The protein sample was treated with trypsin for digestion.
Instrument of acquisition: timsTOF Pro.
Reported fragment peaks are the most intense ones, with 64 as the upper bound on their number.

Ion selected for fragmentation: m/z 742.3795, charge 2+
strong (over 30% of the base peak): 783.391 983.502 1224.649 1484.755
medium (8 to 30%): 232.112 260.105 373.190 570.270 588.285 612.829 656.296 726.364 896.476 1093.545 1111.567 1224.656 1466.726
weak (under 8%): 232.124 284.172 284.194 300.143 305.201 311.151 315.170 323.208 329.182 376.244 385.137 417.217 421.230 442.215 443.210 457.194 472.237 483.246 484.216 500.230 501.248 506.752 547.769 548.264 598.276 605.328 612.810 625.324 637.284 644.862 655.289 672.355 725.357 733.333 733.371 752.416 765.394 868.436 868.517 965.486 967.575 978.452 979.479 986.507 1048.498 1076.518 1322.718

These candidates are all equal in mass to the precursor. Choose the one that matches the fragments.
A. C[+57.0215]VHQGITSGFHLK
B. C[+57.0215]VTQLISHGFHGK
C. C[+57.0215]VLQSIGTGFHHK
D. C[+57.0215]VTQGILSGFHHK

Option C. The counts of b and y ions that match are 4 for A, 3 for B, 14 for C and 6 for D.

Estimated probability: 0.99
Ion assignments: a2 232.112, b2 260.105, y2 284.172, internal-LQS 329.182, b3 373.190, y3 421.230, b4-NH3 484.216, b4 501.248, y10-NH3²⁺ 547.769, b5-H2O 570.270, b5 588.285, y11²⁺ 612.829, y5 625.324, y6 726.364, parent-H2O²⁺ 733.371, y7 783.391, y8 896.476, y9-H2O 965.486, y9 983.502, y10-H2O 1093.545, y10 1111.567, y11 1224.649